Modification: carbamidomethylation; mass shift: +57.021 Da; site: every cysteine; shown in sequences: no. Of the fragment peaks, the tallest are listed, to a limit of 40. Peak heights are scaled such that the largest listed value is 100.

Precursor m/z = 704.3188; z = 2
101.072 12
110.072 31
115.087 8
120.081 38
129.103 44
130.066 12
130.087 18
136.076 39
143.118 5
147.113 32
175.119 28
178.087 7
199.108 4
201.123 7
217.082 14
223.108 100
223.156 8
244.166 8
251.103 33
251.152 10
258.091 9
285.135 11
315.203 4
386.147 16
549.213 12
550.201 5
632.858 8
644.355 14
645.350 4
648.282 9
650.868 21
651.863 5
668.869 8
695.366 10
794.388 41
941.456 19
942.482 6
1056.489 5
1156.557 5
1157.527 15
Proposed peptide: SYTDFPCQYVK
Confidence in the match: 0.99
Modifications: only the fixed ones
Elemental formula: C64H90N14O20S
Mass error: +3.8 ppm
Intensity explained: 66%
Bonds covered: 5 of 10
Protein: Protein phosphatase 1 regulatory subunit 3B (PPP1R3B, Q86XI6)
Location: 171-181
Species: Homo sapiens
Order not fixed by the main ion series: S1-Y2, P6-V10
What each peak is:
101.072 imm. Q
120.081 imm. F
129.103 y1-H2O
130.087 y1-NH3
136.076 imm. Y
147.113 y1
217.082 internal TD
223.108 a2
251.103 b2
258.091 internal PC
386.147 internal PCQ
549.213 internal PCQY
648.282 internal PCQYV
794.388 y6
941.456 y7
1056.489 y8
1157.527 y9

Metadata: Species sampled: Homo sapiens. Sample conditions: material: liver tissue; method: LC-MS/MS, Q Exactive HF. The peptides come from proteins digested with trypsin. The experiment used HCD for fragmentation.